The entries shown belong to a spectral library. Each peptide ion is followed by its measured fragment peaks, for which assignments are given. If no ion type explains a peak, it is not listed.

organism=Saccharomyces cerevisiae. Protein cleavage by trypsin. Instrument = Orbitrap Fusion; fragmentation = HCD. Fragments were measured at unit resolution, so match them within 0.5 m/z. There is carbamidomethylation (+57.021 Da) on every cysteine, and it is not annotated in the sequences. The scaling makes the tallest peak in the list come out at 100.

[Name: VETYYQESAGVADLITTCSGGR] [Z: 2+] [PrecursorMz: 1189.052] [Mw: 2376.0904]
mz,Abundance,assignment
136.0,25,Y immonium
175.0,7,y(1)
201.1,10,a(2)
229.1,26,b(2)
289.1,12,y(3)
312.2,29,b(3)-H2O
330.1,37,b(3)
376.1,26,y(4)
465.2,10,a(4)
475.3,19,b(4)-H2O
493.2,13,b(4)
536.2,33,y(5)
537.1,12,y(5) iso1
628.3,9,a(5)
637.2,29,y(6)
656.3,9,b(5)
738.3,100,y(7)
739.3,42,y(7) iso1
784.2,8,b(6)
851.3,35,y(8)
852.3,18,y(8) iso1
895.4,8,b(7)-H2O
913.4,10,b(7)
964.4,35,y(9)
965.4,23,y(9) iso1
1000.4,7,b(8)
1053.5,11,b(9)-H2O
1071.4,7,b(9)
1079.4,32,y(10)
1080.4,20,y(10) iso1
1128.4,7,b(10)
1150.5,54,y(11)
1151.5,31,y(11) iso1
ID confidence: very strong

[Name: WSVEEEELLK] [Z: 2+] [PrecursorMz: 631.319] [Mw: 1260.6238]
mz,Abundance,assignment
129.0,28,y(1)-H2O
130.0,68,y(1)-NH3
147.1,38,y(1)
243.1,24,y(2)-NH3
246.0,32,a(2)
256.0,41,b(2)-H2O
260.1,32,y(2)
274.1,49,b(2)
355.2,22,y(3)-H2O or b(3)-H2O
502.3,38,y(4) or b(4)
760.3,52,b(6) or y(6)
871.3,22,y(7)-H2O or b(7)-H2O
872.4,25,y(7)-NH3
889.4,95,y(7)
890.4,33,y(7) iso1
988.4,100,y(8)
989.5,49,y(8) iso1
1075.5,84,y(9)
1076.5,47,y(9) iso1
ID confidence: very strong